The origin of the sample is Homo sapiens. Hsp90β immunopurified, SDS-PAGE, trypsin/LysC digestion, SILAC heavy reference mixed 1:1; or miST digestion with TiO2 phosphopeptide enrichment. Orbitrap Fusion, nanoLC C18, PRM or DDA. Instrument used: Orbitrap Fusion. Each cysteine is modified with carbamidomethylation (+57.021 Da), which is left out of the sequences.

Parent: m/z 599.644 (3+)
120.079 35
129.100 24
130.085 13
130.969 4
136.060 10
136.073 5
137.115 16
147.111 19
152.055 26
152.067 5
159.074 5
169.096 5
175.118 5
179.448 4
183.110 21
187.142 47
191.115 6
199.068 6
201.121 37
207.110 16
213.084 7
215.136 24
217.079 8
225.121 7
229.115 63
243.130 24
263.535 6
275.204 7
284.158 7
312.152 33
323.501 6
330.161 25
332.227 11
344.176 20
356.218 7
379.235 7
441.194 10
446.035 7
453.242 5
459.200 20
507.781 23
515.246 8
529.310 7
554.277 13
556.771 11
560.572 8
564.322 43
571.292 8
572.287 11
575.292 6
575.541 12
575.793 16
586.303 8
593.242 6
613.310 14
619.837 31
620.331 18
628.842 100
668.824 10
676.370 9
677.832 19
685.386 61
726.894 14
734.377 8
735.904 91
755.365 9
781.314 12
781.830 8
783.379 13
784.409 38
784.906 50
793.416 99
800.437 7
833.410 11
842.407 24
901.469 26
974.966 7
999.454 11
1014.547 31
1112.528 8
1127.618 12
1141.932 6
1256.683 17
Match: IDTIEIITDRQS[+79.9663]GKK
Certainty: medium
Alternative assignments: IDTIEIIT[+79.9663]DRQSGKK - very low
From protein: Heterogeneous nuclear ribonucleoproteins A2/B1 (HNRNPA2B1, P22626)
Position in protein: 138-152
Organism: Homo sapiens
Neutral mass: 1795.910 Da
Annotated peaks (best match): 129.100 (y1-H2O), 130.085 (y1-NH3), 147.111 (y1), 187.142 (TI-CO internal), 199.068 (DT-H2O internal), 201.121 (a2), 215.136 (TI internal), 217.079 (DT internal), 225.121 (IE-H2O internal), 229.115 (b2), 243.130 (IE internal), 275.204 (y2), 312.152 (b3-H2O), 330.161 (b3), 332.227 (y3), 344.176 (TIE internal), 356.218 (IEI internal), 441.194 (y7-NH3++), 459.200 (DTIE internal), 507.781 (y9-H3PO4++), 529.310 (y5-H3PO4), 554.277 (b5-H2O), 556.771 (y9++), 564.322 (y10-H3PO4++), 572.287 (b5), 613.310 (y10++), 628.842 (y11-H3PO4++), 668.824 (y11-H2O++), 677.832 (y11++), 734.377 (y12++), 735.904 (y13-H3PO4++), 783.379 (y6), 784.906 (y13++), 793.416 (y14-H3PO4++), 800.437 (y7-H3PO4), 833.410 (y14-H2O++), 842.407 (y14++), 901.469 (y8-H3PO4), 999.454 (y8), 1014.547 (b9), 1112.528 (y9), 1127.618 (y10-H3PO4), 1256.683 (y11-H3PO4)